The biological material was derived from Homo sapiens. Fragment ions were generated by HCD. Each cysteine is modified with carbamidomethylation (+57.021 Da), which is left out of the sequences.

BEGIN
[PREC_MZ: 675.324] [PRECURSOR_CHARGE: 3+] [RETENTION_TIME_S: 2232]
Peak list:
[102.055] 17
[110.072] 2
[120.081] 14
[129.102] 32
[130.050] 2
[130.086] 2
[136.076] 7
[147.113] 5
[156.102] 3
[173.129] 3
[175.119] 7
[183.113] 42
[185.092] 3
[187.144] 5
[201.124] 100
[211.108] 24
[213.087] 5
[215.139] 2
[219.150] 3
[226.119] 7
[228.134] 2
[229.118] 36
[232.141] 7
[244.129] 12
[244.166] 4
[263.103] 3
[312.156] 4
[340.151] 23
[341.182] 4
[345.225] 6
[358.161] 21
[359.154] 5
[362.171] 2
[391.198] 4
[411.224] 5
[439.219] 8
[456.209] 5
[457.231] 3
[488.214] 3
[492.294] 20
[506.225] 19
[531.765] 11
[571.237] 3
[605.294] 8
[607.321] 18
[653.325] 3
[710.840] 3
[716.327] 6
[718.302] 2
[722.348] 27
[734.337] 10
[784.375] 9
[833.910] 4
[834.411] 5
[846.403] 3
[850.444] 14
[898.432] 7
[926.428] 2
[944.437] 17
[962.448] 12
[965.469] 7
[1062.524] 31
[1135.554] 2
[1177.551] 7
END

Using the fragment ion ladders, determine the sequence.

The precursor at m/z 675.324 with charge 3+ has a neutral mass of 2022.950 Da.

y ladder, read from the C-terminal end, beginning with water plus a proton (19.018):
y1 175.119: +156.101 = R
y2 232.141: +57.022 = G
y3 345.225: +113.084 = L/I
y4 492.294: +147.069 = F
y5 607.321: +115.027 = D
y6 722.348: +115.027 = D
y7 850.444: +128.096 = K
y8 965.469: +115.025 = D
y9 1062.524: +97.055 = P
y10 1177.551: +115.027 = D
The whole peptide (MH+) lies 846.41 above the last y ion, matching residues left unassigned

b ladder (N-terminus first), start = proton (1.007):
b2 229.118: +228.111 = a gap that fits D + L/I, or E + V, or M + P (order open)
b3 358.161: +129.043 = E
b4 457.231: +99.070 = V
b? 962.448: +505.217 = residues left unassigned

b 457.231 plus y 1177.551 differs from the neutral mass plus two protons by 390.18 = residues left unassigned

Together the steps give [228.111 Da]EV[390.18 Da]DPDKDDFLGR, with each open stretch written as its mass. Each L may be isoleucine.

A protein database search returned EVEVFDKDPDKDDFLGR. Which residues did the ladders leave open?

228.111: EV, 228.111 by calculation
390.18: FDK, 390.190 by calculation
The peptide's calculated mass is 2022.953 Da.

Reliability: 0.99
What each peak is:
201.124 → a2+
229.118 → b2+
1062.524 → y9+
722.348 → y6+
211.108 → b2-H2O+
340.151 → b3-H2O+
358.161 → b3+
492.294 → y4+
506.225 → internal FDKD
607.321 → y5+
102.055 → a1+
944.437 → b8-H2O+
120.081 → immonium F
850.444 → y7+
962.448 → b8+
244.129 → internal DK
531.765 → y9++
784.375 → y13++
439.219 → b4-H2O+
1177.551 → y10+
175.119 → y1+
898.432 → y15++
965.469 → y8+
232.141 → y2+
345.225 → y3+
834.411 → y14++ 13C
359.154 → internal DKD
456.209 → internal DKDP
213.087 → internal DP
341.182 → internal KDP
833.910 → y14++
391.198 → internal FDK
710.840 → y12++
571.237 → internal PDKDD
263.103 → internal FD
457.231 → b4+
653.325 → y11++
185.092 → internal DP-CO
362.171 → internal VFD
718.302 → internal PDKDDF